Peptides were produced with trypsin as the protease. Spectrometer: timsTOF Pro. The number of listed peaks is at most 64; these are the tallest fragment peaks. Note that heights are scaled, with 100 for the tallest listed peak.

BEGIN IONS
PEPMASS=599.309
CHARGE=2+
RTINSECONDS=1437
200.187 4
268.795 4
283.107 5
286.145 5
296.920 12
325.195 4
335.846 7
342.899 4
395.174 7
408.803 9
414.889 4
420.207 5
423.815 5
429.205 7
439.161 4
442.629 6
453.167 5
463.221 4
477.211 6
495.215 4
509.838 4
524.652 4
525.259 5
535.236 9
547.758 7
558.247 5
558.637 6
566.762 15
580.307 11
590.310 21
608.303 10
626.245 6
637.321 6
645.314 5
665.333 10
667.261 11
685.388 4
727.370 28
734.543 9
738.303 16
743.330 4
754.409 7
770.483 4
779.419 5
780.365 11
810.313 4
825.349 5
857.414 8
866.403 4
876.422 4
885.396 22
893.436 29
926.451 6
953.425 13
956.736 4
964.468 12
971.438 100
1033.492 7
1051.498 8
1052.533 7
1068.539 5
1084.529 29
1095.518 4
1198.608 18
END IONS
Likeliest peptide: LIDEHGLDASK [99%]
Modifications: none
Explained intensity: 47%
Bond coverage: 9 of 10
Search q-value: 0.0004
Precursor neutral mass: 1196.603 Da
Stretches of unproven order: D3-E4
Ion assignments:
420.207	y4
477.211	y9-18(2+)
495.215	int(IDEH)
580.307	a5
590.310	y6
608.303	b5
665.333	b6
727.370	y7
893.436	b8
953.425	y9-18
964.468	b9
971.438	y9
1033.492	b10-18
1051.498	b10
1084.529	y10